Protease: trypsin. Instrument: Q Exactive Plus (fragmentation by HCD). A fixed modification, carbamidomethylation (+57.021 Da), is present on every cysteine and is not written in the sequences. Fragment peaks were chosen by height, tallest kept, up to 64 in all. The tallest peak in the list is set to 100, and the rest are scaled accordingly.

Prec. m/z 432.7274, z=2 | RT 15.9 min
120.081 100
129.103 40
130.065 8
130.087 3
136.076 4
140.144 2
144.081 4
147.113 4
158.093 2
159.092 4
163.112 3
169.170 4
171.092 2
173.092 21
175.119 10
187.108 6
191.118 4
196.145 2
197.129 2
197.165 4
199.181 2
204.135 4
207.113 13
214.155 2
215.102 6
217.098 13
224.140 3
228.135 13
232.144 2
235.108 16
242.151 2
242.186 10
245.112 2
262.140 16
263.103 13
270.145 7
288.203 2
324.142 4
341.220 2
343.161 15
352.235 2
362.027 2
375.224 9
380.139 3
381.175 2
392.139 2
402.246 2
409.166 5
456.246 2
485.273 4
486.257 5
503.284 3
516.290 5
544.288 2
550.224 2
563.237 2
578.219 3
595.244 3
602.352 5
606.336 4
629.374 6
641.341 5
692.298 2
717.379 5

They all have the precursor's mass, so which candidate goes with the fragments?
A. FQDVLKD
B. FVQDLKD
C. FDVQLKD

Option C. The number of matched b and y ions is 3 for A, 3 for B and 6 for C.

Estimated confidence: very high
Matched peaks: y2 +KD (262.14), y3 +L (375.22), y4 +Q (503.28), y5 +V (602.35), y6 +D (717.38), b2 +FD (263.10), y2-NH3 (245.11), y4-H2O (485.27), y4-NH3 (486.26), a2 (235.11), internal-VQL (341.22), internal-DVQ (343.16), internal-DVQL (456.25), imm(F) (120.08)